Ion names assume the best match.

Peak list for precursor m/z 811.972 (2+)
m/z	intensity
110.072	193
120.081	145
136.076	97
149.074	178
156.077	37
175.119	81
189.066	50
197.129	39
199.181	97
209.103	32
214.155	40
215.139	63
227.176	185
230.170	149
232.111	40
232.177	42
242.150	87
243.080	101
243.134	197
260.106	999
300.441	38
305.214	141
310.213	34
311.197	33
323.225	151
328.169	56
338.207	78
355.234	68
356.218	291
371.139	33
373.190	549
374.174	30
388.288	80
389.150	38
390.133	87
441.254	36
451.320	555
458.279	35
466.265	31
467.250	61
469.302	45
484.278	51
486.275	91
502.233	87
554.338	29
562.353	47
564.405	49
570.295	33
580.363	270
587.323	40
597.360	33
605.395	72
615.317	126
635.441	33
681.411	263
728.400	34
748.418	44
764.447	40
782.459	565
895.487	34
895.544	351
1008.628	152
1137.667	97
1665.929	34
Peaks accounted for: internal IT-H2O at 197.13; internal LL-CO at 199.18; internal QL-CO at 214.16; internal IT at 215.14; internal LL at 227.18; a2 at 232.11; internal QL at 242.15; b2-NH3 at 243.08; internal LE at 243.13; b2 at 260.11; intact tag at 305.21; internal LLE-H2O at 338.21; internal QLL at 355.23; internal LLE at 356.22; b3 at 373.19; y1 at 451.32; a4 at 458.28; internal LLEI at 469.30; internal QLLE at 484.28; b4 at 486.28; y2-H2O at 562.35; y2 at 580.36; a5 at 587.32; b5 at 615.32; y3 at 681.41; b6 at 728.40; y4-H2O at 764.45; y4 at 782.46; y5 at 895.54; y6 at 1008.63; y7 at 1137.67
Ranked matches:
  MQLLEIITTEK(tmtpro) (secure, 99%)
Modifications: a TMTpro tag on K11 | Monoisotopic mass: 1621.9285 Da | Share of listed intensity explained: 73% | Backbone bonds with an ion: 9 of 10 | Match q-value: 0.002 | Protein match: Trifunctional enzyme subunit alpha, mitochondrial (HADHA, P40939) | Location: 506-516

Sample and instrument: Organism(s): Homo sapiens. The protease here was trypsin. Measurements were performed with Q Exactive HF-X as the instrument. The software merged each recognised isotope cluster into one peak at charge 1.